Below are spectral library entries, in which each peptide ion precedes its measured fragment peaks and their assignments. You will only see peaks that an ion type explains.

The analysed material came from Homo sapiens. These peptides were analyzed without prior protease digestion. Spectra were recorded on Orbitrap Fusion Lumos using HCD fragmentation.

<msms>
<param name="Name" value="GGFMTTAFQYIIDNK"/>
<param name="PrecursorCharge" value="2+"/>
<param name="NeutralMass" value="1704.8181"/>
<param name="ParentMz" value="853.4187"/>
<masses>120.081 129.102 130.086 136.076 147.113 173.092 233.095 244.129 249.159 261.155 262.118 276.134 277.155 347.171 359.155 376.182 405.212 439.197 476.195 489.267 494.207 510.234 552.281 577.241 602.351 648.281 765.415 795.350 876.446 893.475 1040.541 1111.578 1212.626 1313.673 1444.716</masses>
<heights>100.00 34.86 4.64 25.46 7.62 4.75 5.76 8.37 4.85 37.62 57.08 10.90 5.01 8.23 6.27 38.04 6.42 13.82 6.35 43.14 5.77 10.14 7.04 7.10 27.10 7.58 27.03 5.54 11.75 17.22 48.73 36.38 40.53 34.28 6.59</heights>
<label>"Imm-F" "y1-H2O" "y1-NH3" "Imm-Y" "y1" "TA internal" "MT internal" "y2-NH3" "YI-CO internal" "y2" "b3" "FQ internal" "YI internal" "AFQ internal" "y3-NH3" "y3" "QYI internal" "FQY internal" "b5-H2O" "y4" "b5" "AFQY internal" "FQYI internal" "b6-H2O" "y5" "b7-H2O" "y6" "b8-H2O" "y7-NH3" "y7" "y8" "y9" "y10" "y11" "y12"</label>
</msms>
How sure: high, 99%

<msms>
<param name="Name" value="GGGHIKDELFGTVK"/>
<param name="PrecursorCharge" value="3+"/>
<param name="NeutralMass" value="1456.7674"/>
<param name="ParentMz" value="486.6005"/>
<masses>110.071 120.081 129.102 130.086 147.113 195.087 246.181 281.135 288.133 306.144 309.130 333.170 386.239 394.219 397.693 404.250 422.214 454.235 533.307 550.310 551.319 597.799 664.402 793.443 794.380 907.465 908.470</masses>
<heights>33.67 85.01 100.00 20.72 27.61 6.65 11.46 12.60 6.52 9.81 17.24 8.62 8.55 9.69 7.83 32.42 17.52 13.35 7.40 8.27 63.67 7.77 20.41 7.29 19.79 9.03 12.85</heights>
<label>"Imm-H" "Imm-F" "y1-H2O" "y1-NH3" "y1" "GH internal" "y2" "a4" "FGT-H2O internal" "FGT internal" "b4" "b7 2+" "y4-H2O" "a5" "b8 2+" "y4" "b5" "b9 2+" "y5-H2O" "b6" "y5" "b12-H2O 2+" "y6" "y7" "b8" "b9" "y8"</label>
</msms>
How sure: fairly high, 90%

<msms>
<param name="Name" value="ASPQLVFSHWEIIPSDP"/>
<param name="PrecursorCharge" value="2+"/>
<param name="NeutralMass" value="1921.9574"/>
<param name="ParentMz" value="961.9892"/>
<masses>110.071 116.071 120.081 157.097 159.092 185.092 226.118 231.097 300.119 318.129 339.202 397.171 415.182 497.272 528.267 596.341 949.487 967.490 1153.578 1282.621 1367.715 1395.704 1490.767 1508.792 1509.791</masses>
<heights>15.41 18.29 22.17 11.06 7.84 20.06 17.09 36.16 98.10 8.87 8.14 6.98 100.00 3.86 9.79 4.05 7.35 16.87 12.56 37.99 6.29 41.09 3.96 35.91 39.67</heights>
<label>"Imm-H" "y1" "Imm-F" "SP-CO internal" "Imm-W" "SP internal" "PQ internal" "y2" "y3-H2O" "y3" "PQL internal" "y4-H2O" "y4" "b5" "y5" "b6" "b9-H2O" "b9" "b10" "b11" "a12" "b12" "b13-H2O" "b13" "b13 isotope"</label>
</msms>
How sure: high, 99%

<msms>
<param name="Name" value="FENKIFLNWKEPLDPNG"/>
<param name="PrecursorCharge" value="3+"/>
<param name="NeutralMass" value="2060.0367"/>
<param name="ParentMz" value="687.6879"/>
<masses>120.081 159.092 173.056 183.149 184.108 185.092 190.082 211.144 212.103 213.087 243.145 249.123 270.108 277.118 287.135 315.181 326.171 385.135 391.161 402.162 455.213 519.256 612.302 614.333 632.341 716.869 725.379 773.906 774.407 779.410 830.450 879.456 887.962 888.463 892.494 1006.538 1175.596 1192.617 1449.756 1450.753</masses>
<heights>67.04 23.05 8.67 11.82 6.17 7.82 14.76 7.27 37.57 15.09 15.95 24.07 100.00 25.32 80.37 6.14 37.26 12.52 10.18 8.34 6.92 15.19 7.45 10.46 32.08 7.75 20.17 8.12 10.34 23.19 8.92 8.20 57.81 72.02 19.14 11.15 6.30 9.89 7.26 7.67</heights>
<label>"Imm-F" "Imm-W" "y2-NH3" "PL-CO internal" "PN-CO internal" "DP-CO internal" "y2" "PL internal" "PN internal" "DP internal" "NK internal" "a2" "y3-NH3" "b2" "y3" "WK internal" "PLD internal" "y4-NH3" "b3" "y4" "EPLD internal" "b4" "y6" "b5-H2O" "b5" "b11-NH3 2+" "b11 2+" "b12 2+" "b12 2+ isotope" "b6" "b13 2+" "b14-NH3 2+" "b14 2+" "b14 2+ isotope" "b7" "b8" "b9-NH3" "b9" "b11" "b11 isotope"</label>
</msms>
How sure: high, 99%

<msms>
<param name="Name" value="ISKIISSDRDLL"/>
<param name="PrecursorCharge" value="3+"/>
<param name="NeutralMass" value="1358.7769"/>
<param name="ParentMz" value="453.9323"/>
<masses>112.087 132.102 173.128 198.124 201.123 216.134 311.208 329.218 414.307 424.291 442.302 474.195 516.315 549.307 558.307 580.338 614.851 615.350 623.853 631.341 718.373 787.394 805.405 900.477 918.489 1031.573 1115.606</masses>
<heights>5.15 24.94 10.33 9.11 9.19 57.28 20.72 47.30 20.05 9.32 28.39 5.27 11.06 9.75 20.18 8.32 5.41 6.59 23.62 18.76 48.95 27.99 100.00 12.93 82.89 57.12 5.32</heights>
<label>"Imm-R-NH3" "y1" "a2" "SK-H2O internal" "b2" "SK internal" "b3-H2O" "b3" "a4" "b4-H2O" "b4" "SDRD internal" "y4" "b10-H2O 2+" "b10 2+" "y10 2+" "b11 2+" "b11 2+ isotope" "y11 2+" "y5" "y6" "y7-H2O" "y7" "y8-H2O" "y8" "y9" "b10"</label>
</msms>
How sure: high, 99%